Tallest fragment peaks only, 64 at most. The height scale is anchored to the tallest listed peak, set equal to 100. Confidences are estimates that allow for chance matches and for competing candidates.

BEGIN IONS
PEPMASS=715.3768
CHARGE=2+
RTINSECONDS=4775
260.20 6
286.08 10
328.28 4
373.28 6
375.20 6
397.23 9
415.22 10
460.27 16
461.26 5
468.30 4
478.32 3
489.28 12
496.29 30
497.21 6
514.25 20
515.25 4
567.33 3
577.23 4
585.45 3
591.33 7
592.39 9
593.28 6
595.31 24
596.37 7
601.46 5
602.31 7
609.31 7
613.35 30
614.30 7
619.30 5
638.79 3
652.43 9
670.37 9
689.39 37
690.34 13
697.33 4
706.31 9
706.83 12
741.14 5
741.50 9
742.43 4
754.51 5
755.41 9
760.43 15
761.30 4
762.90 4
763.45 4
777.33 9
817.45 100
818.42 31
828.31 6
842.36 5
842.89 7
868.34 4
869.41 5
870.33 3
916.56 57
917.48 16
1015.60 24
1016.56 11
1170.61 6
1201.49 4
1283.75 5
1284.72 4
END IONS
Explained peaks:
817.45 → y8
916.56 → y9
689.39 → y6
818.42 → y8 13C
496.29 → b5-18
613.35 → b6
595.31 → b6-18
1015.60 → y10
514.25 → b5
917.48 → y9 13C
760.43 → y7
690.34 → y6 13C
489.28 → y4
1016.56 → y10 13C
415.22 → b4
286.08 → b3
592.39 → y12-18^2+
670.37 → b7
741.50 → b8
652.43 → b7-18
706.31 → precursor-18^2+
397.23 → b4-18
602.31 → y5
614.30 → b6 13C
596.37 → b6-18 13C
1170.61 → b12
828.31 → b9
375.20 → y3
260.20 → y2
601.46 → y12^2+
515.25 → b5 13C
761.30 → y7 13C
Ranking:
1. EVGEVVGASLNDIK (0.99)
Formula: C61H104N16O23
Precursor mass error: -4.9 ppm
Matched intensity: 76%
Bond coverage: 11 of 13
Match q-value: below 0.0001
From protein: Ubiquitin (AB1Y20_022482, A0AB34JJ48)
Location: 160-173
Taxon: Prymnesium parvum
Residues the ladder does not order: E1-V2, I13-K14

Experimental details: Sample: Prymnesium parvum. Recorded for this sample: strain: 12B1; material: lyophilized cell pellet; extract: tryptic peptides (urea/SDS lysate). Peptides were generated by digestion with trypsin. Fragmentation was carried out by CID, with Orbitrap Fusion as the instrument. Low-resolution MS/MS; allow 0.5 m/z on fragment masses.